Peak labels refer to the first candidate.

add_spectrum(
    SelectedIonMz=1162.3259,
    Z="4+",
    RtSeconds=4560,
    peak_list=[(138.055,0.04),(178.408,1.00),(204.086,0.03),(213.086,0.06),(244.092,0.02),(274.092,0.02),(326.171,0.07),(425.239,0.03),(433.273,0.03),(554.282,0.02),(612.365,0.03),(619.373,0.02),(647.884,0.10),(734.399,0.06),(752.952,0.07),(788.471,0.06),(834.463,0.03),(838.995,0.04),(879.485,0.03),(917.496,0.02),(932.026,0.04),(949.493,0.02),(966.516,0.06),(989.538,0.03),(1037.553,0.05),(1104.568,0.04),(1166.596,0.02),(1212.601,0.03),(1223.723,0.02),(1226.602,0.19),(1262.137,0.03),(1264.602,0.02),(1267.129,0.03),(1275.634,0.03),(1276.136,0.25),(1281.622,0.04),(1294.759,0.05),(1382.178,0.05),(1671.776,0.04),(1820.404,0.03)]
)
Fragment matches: 879.485 y5; 966.516 y6; 1037.553 y7; 1166.596 y8; 1281.622 y9; 1671.776 y12; 433.273 b1; 619.373 b3; 734.399 b4; 1223.723 b6; 612.365 b6 2+; 1294.759 b7; 647.884 b7 2+; 752.952 b9 2+; 788.471 b10 2+; 838.995 b11 2+; 932.026 b13 2+; 989.538 b14 2+; 1104.568 b16 2+; 1226.602 b18 2+; 1276.136 b19 2+; 1382.178 b21 2+; 949.493 y6-NH3; 1264.602 y9-NH3; 1267.129 b19-H2O 2+; 213.086 PD internal; 244.092 EN internal; 326.171 EVP internal; 425.239 VPDL internal; 554.282 PDLVE internal
Leading candidate: [TMTpro]-QSVDGK[TMTpro]APLATGEDDDDEVPDLVENFDEASK[TMTpro]NEAN - 99%
Elemental formula: C178[13C]21H312N44[15N]6O76 | Theoretical neutral mass: 4645.2613 Da | Matched intensity: 56% | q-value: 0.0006 | From protein: Transcription factor BTF3 (BTF3, P20290) | Residues: 172-206 | Precursor neutral mass: 4645.274 Da | Order taken from the database: S2-V3, G5-K6, P8-L9, G12-E13, D17-E18, P20-D21, L22-V23, E24-F26, K31-N35

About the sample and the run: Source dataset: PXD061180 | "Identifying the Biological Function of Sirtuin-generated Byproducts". The sample is from Homo sapiens. Sample conditions: strain: HCT116; material: cell lysate; extract: soluble fraction after 48-58 °C heat gradient; multiplexed treatments: water control, O-acetyl-ADP-ribose, ADP-ribose, nicotinamide, NAD, AMP (1 mM each). The protease used was trypsin. Instrument: Orbitrap Fusion Lumos, HCD.